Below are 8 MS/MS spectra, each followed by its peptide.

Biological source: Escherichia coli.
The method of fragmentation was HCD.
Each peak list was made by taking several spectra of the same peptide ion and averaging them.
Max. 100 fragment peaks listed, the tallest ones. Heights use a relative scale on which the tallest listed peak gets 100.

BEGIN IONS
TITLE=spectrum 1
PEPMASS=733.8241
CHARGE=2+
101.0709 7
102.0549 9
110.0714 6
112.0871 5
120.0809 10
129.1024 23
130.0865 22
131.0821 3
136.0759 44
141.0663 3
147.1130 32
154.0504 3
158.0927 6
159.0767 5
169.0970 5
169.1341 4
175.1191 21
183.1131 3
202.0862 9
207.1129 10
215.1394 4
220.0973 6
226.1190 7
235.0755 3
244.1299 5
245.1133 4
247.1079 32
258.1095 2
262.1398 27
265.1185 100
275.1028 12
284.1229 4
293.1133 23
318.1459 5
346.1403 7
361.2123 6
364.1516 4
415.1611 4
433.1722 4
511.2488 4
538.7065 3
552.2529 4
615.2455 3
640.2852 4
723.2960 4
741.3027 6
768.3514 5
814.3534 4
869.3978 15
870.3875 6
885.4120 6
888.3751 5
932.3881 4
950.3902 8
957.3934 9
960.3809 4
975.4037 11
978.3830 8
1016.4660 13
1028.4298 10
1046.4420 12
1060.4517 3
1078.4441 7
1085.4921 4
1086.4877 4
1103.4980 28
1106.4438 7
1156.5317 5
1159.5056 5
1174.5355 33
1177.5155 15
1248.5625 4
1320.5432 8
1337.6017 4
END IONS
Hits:
* EYASFTQEQVDK and a sodium ion in place of a proton (+21.982 Da), position not fixed by the fragments (0.99)
Peak assignments: 265.1185: a2 | 136.0759: Imm-Y | 1174.5355: y10 | 147.1130: y1 | 1103.4980: y9 | 262.1398: y2 | 129.1024: y1-H2O | 293.1133: b2 | 130.0865: y1-NH3 | 869.3978: y7 | 1016.4660: y8 | 275.1028: b2-H2O | 120.0809: Imm-F | 102.0549: a1 | 978.3830: b8 | 1320.5432: b11 | 950.3902: a8 | 346.1403: b3-H2O | 101.0709: Imm-Q | 1106.4438: b9 | 1078.4441: a9 | 870.3875: y7 M+1 | 361.2123: y3 | 244.1299: y2-H2O | 768.3514: y6 | 1156.5317: y10-H2O | 159.0767: internal AS | 1086.4877: y9-H2O M+1 | 1085.4921: y9-H2O | 364.1516: b3 | 433.1722: b4-H2O | 960.3809: b8-H2O | 552.2529: y9++ | 1337.6017: y11 | 245.1133: y2-NH3 | 131.0821: internal AS-CO | 141.0663: internal AS-H2O

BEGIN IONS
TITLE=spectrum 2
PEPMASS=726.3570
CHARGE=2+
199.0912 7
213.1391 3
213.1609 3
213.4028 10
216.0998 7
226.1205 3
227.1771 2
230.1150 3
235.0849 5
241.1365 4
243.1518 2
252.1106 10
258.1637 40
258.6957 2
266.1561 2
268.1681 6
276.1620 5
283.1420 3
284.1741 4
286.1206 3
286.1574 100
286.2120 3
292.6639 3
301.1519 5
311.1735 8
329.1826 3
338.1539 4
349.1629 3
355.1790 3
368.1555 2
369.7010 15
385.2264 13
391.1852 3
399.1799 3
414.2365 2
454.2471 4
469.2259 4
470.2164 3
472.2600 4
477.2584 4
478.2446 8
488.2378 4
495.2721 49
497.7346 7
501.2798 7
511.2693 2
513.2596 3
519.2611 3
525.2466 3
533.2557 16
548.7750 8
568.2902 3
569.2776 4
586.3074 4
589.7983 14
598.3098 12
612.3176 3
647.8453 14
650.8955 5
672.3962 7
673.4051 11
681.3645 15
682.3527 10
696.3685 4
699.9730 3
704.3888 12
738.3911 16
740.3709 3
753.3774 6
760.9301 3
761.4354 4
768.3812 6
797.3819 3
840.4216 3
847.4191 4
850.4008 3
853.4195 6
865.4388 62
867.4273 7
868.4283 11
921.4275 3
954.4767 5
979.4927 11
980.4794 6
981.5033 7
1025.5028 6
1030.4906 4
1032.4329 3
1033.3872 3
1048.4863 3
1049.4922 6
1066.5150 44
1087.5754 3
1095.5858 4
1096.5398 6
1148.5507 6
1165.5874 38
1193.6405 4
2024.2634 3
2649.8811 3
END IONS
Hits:
* VWVSN[Deamidated]PSWPNHK (0.99)
Peak assignments: 286.1574: b2 | 865.4388: y7 | 495.2721: y4 | 258.1637: a2 | 385.2264: b3 | 252.1106: internal NH | 478.2446: y4-NH3 | 1049.4922: y9-H2O | 1148.5507: y10-H2O | 768.3812: y6 | 284.1741: y2 | 569.2776: b5-H2O | 472.2600: b4 | 454.2471: b4-H2O | 477.2584: y4-H2O | 349.1629: internal PNH | 525.2466: y9-H2O++

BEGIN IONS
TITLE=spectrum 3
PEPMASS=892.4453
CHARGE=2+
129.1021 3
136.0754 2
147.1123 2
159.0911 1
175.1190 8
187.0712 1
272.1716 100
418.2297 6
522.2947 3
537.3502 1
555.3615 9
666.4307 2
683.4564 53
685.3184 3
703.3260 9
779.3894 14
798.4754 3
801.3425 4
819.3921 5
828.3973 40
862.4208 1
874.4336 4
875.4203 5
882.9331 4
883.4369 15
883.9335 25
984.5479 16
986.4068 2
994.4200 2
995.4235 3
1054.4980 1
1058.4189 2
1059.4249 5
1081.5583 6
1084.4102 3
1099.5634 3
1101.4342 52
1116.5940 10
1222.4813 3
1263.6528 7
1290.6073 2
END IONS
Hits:
* WNNNRN[Deamidated]GEDPVAIRK (0.90)
Peak assignments: 683.4564: y6 | 1101.4342: b9 | 883.9335: precursor-NH3++ | 984.5479: y9 | 883.4369: precursor-H2O++ | 1081.5583: y10-H2O | 819.3921: b14++ | 129.1021: y1-H2O | 1084.4102: b9-NH3 | 798.4754: y7 | 1099.5634: y10 | 685.3184: b5 | 986.4068: b8 | 666.4307: y6-NH3 | 147.1123: y1 | 187.0712: internal GE | 537.3502: internal PVAIR | 159.0911: Imm-W

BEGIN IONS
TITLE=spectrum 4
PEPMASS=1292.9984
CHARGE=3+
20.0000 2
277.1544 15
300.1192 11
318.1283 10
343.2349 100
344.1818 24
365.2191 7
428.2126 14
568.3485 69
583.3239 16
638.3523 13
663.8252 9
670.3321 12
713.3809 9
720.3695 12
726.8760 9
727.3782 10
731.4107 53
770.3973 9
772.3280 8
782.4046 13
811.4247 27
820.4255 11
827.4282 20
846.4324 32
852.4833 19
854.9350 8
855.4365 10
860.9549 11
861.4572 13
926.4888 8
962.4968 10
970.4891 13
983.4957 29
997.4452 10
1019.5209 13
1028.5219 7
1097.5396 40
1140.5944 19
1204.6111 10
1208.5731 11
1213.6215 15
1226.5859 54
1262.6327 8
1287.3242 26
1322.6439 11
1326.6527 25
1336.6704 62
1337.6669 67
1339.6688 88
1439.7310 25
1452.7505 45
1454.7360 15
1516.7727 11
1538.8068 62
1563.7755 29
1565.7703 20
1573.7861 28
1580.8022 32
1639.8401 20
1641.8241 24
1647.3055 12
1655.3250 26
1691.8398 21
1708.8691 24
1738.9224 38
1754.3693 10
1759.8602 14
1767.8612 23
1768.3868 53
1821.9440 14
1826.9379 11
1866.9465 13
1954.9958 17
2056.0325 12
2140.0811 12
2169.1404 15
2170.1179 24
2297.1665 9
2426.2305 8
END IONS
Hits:
* YLFENFAVRGELVTVSETLQQILENHDYPQPVK (0.99)
Peak assignments: 343.2349: y3 | 1339.6688: y11 | 568.3485: y5 | 1538.8068: b13 | 1226.5859: y10 | 731.4107: y6 | 1768.3868: b30++ M+1 | 1452.7505: y12 | 1097.5396: y9 | 1738.9224: b15 | 846.4324: y7 | 1580.8022: y13 | 983.4957: y8 | 1563.7755: y13-NH3 | 1573.7861: b27++ | 811.4247: b14-H2O++ | 1655.3250: b28++ | 1287.3242: precursor-NH3+++ | 1439.7310: b12 | 1326.6527: b11 | 1708.8691: y14 | 344.1818: internal ETL | 2170.1179: b19 M+1 | 1767.8612: b30++ | 1691.8398: y14-NH3 | 1639.8401: b14 | 1140.5944: b9 | 1954.9958: b17 | 2169.1404: b19 | 277.1544: b2 | 1821.9440: y15 | 861.4572: b15-NH3++ | 782.4046: y13-NH3++ | 1019.5209: b18-H2O++ | 2056.0325: b18 | 670.3321: y11++ | 720.3695: b12++ | 1322.6439: y11-NH3 | 820.4255: b14++ | 300.1192: internal SET-H2O | 1208.5731: y10-H2O | 860.9549: b15-H2O++ | 855.4365: y14++ M+1 | 1204.6111: b21-NH3++ | 318.1283: internal SET | 727.3782: y12++ M+1 | 726.8760: y12++ | 2297.1665: b20 | 663.8252: b11++ | 854.9350: y14++ | 1028.5219: b18++

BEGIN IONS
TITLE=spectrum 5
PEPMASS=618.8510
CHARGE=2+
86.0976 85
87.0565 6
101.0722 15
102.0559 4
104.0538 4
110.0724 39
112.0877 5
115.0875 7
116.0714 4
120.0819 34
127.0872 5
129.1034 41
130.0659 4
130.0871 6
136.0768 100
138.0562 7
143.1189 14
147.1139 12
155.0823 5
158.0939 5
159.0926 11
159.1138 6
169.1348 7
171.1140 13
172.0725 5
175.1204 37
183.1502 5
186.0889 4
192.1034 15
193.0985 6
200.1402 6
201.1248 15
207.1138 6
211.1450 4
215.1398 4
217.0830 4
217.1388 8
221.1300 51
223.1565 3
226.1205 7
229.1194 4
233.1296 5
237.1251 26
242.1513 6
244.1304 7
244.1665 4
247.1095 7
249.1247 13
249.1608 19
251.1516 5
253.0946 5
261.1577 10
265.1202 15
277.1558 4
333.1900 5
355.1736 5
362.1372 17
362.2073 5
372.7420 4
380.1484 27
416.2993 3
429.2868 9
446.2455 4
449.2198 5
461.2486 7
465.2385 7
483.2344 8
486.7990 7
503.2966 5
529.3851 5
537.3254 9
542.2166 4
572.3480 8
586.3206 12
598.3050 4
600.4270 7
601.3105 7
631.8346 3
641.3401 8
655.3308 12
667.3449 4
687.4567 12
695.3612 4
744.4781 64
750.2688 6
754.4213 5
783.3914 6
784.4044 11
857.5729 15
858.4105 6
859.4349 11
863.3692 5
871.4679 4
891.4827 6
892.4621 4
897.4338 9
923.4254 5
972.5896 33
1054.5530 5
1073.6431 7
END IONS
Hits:
* YTDIGSALLKR (0.99)
Peak assignments: 136.0768: Imm-Y | 86.0976: Imm-L/I | 744.4781: y7 | 175.1204: y1 | 972.5896: y9 | 380.1484: b3 | 237.1251: a2 | 362.1372: b3-H2O | 201.1248: internal DI-CO | 265.1202: b2 | 857.5729: y8 | 143.1189: internal IG-CO | 171.1140: internal IG | 687.4567: y6 | 429.2868: y8++ | 537.3254: y10++ | 486.7990: y9++ | 247.1095: b2-H2O | 1073.6431: y10 | 600.4270: y5 | 112.0877: Imm-R-NH3 | 529.3851: y4 | 158.0939: y1-NH3 | 372.7420: y7++ | 229.1194: internal DI | 217.0830: internal TD | 416.2993: y3

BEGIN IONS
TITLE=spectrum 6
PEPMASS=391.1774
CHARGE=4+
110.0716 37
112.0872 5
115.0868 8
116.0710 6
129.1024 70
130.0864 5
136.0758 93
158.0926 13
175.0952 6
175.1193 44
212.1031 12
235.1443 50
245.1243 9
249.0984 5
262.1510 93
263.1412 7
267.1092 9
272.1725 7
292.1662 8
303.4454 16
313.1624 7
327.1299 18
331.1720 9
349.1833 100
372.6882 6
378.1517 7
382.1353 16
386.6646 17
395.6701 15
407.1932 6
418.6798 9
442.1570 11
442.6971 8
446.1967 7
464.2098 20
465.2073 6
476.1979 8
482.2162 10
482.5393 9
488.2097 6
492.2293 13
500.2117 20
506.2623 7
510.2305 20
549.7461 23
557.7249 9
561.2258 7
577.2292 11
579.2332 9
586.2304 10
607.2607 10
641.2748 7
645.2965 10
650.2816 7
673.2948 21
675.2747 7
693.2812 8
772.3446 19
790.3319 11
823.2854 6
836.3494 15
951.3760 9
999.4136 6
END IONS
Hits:
* VYKDEHPNDDSSR (0.99)
Peak assignments: 349.1833: y3 | 262.1510: y2 | 136.0758: Imm-Y | 235.1443: a2 | 175.1193: y1 | 110.0716: Imm-H | 549.7461: b9++ | 510.2305: internal KDEH | 464.2098: y4 | 327.1299: internal PND | 382.1353: internal DEH | 395.6701: y7++ | 158.0926: y1-NH3 | 492.2293: b8++ | 212.1031: internal PN | 577.2292: y10-H2O++ | 442.1570: internal PNDD | 790.3319: y7 | 607.2607: b10++ | 586.2304: y10++ | 331.1720: y3-H2O | 579.2332: y5 | 267.1092: internal EH | 292.1662: internal YK | 693.2812: y6 | 675.2747: y6-H2O | 446.1967: y4-H2O | 561.2258: y5-H2O | 506.2623: b4 | 641.2748: y11-H2O++ | 650.2816: y11++ | 263.1412: b2 | 175.0952: y3++ | 488.2097: y12+++ | 465.2073: y4 M+1 | 407.1932: internal YKD | 249.0984: internal EH-H2O | 112.0872: Imm-R-NH3

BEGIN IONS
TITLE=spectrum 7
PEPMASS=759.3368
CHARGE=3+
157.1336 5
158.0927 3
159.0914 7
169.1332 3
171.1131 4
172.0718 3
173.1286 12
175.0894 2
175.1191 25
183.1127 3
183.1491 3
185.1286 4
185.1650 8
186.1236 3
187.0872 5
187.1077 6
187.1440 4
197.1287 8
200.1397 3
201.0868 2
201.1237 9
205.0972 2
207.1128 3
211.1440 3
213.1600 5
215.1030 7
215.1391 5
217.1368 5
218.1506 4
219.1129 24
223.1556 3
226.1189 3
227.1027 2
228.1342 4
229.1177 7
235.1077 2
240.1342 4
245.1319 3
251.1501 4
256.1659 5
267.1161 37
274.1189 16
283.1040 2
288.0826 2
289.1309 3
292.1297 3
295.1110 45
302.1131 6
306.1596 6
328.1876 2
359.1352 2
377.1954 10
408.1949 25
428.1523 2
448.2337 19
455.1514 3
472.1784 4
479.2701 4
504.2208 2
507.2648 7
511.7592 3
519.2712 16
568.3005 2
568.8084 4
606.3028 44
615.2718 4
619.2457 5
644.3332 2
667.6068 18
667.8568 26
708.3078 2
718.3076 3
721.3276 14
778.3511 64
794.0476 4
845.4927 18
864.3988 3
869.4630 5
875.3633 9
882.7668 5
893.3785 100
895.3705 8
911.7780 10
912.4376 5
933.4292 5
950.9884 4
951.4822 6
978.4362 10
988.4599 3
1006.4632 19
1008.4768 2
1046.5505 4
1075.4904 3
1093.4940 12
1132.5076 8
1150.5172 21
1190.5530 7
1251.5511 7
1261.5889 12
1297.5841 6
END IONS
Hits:
* YMLVDGQGN[Deamidated]FGSIDGDSAAAMR (0.95)
Peak assignments: 893.3785: y9 | 778.3511: y8 | 295.1110: b2 | 606.3028: y6 | 267.1161: a2 | 175.1191: y1 | 408.1949: b3 | 1150.5172: y12 | 1006.4632: y10 | 448.2337: y4 | 274.1189: internal AAM | 519.2712: y5 | 721.3276: y7 | 1093.4940: y11 | 173.1286: internal SI-CO | 377.1954: y3 | 875.3633: y9-H2O | 201.1237: internal SI | 185.1650: internal LV-CO | 1132.5076: y12-H2O | 229.1177: internal ID | 215.1030: internal VD | 507.2648: b4 | 306.1596: y2 | 1297.5841: y13 | 187.1077: internal VD-CO | 217.1368: internal ML-CO | 213.1600: internal LV | 479.2701: a4 | 864.3988: b8 | 245.1319: internal ML | 289.1309: y2-NH3 | 292.1297: internal FGS | 158.0927: y1-NH3 | 1075.4904: y11-H2O | 183.1127: internal SI-H2O | 988.4599: y10-H2O | 328.1876: internal LVD | 205.0972: internal FG | 288.0826: internal DGD

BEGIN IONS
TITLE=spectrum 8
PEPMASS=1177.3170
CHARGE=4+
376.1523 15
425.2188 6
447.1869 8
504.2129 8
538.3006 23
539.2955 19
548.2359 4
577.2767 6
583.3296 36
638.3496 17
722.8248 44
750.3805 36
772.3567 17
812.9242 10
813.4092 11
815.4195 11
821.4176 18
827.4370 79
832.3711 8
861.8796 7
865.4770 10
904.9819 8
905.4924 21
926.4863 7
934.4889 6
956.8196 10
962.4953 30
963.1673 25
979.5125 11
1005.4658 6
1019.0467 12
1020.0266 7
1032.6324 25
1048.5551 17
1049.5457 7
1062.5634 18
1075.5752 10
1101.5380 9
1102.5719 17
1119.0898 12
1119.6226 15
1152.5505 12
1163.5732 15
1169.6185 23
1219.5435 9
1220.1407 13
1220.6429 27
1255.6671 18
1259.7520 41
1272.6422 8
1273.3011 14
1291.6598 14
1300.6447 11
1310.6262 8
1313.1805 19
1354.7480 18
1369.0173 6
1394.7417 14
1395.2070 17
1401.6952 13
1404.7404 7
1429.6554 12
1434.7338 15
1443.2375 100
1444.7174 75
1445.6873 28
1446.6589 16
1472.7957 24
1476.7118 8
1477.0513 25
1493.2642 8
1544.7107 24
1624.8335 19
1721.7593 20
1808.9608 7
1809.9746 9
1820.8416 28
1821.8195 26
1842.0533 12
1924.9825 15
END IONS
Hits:
* YN[Deamidated]PEVDTAPHSAFYEVPYDATTSLLDALGYIKDNLAPDLSYR (0.99)
Peak assignments: 1443.2375: y26++ | 750.3805: y6 | 962.4953: y17++ | 1820.8416: b33-H2O++ | 1220.6429: y22++ M+1 | 1821.8195: b16 | 1477.0513: y40+++ M+1 | 538.3006: y4 | 1169.6185: y21++ | 1624.8335: y14 | 1313.1805: y24++ | 821.4176: y7 | 1255.6671: y23++ | 1048.5551: y9 | 1163.5732: y10 | 376.1523: b3 | 1434.7338: y26-NH3++ | 1291.6598: y11 | 1394.7417: y25++ | 1220.1407: y22++ | 1019.0467: y18++ | 1119.0898: y20++ | 1075.5752: y19++ | 812.9242: y14++ | 1809.9746: y16 M+1 | 447.1869: internal PYDA | 1476.7118: y40+++ | 904.9819: y16++ | 1272.6422: y34+++ | 1808.9608: y16 | 1049.5457: y9 M+1 | 861.8796: b15++ | 1404.7404: y12 | 425.2188: y3 | 934.4889: y8 | 548.2359: internal PYDAT